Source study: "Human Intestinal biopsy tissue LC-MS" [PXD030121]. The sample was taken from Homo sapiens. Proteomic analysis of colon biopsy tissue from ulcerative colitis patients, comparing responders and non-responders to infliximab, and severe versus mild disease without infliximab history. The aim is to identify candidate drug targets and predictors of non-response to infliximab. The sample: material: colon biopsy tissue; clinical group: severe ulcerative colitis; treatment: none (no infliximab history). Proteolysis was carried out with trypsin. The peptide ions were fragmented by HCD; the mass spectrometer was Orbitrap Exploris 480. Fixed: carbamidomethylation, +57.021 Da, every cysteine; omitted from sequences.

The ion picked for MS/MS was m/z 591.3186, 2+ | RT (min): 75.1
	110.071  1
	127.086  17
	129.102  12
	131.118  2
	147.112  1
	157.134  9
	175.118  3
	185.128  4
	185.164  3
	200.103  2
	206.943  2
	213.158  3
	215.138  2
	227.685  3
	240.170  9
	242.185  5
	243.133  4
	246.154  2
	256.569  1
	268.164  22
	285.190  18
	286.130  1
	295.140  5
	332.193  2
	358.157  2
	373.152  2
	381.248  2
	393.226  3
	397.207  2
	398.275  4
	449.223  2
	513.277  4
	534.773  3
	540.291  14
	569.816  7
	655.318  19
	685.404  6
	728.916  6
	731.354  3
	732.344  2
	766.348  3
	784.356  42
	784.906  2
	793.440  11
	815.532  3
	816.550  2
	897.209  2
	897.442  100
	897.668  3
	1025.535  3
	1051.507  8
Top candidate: LK(carb)LEDFFAR (confidence 0.85)
Mods: carbamylation on K2 | Theoretical neutral mass: 1180.6241 Da | Precursor mass error: -1.2 ppm | Backbone bonds with an ion: 8 of 8 | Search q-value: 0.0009 | Taxon: Homo sapiens | Precursor neutral mass: 1180.623 Da | Order taken from the database: none
Explained peaks: {"175.118": "y1", "215.138": "int LE-CO", "243.133": "int LE", "246.154": "y2", "268.164": "b2-NH3", "285.190": "b2", "295.140": "int FF", "358.157": "int LED", "381.248": "b3-NH3", "393.226": "y3", "398.275": "b3", "449.223": "y7++", "534.773": "y8++", "540.291": "y4", "655.318": "y5", "766.348": "y6-H2O", "784.356": "y6", "897.442": "y7", "1051.507": "y8-NH3"}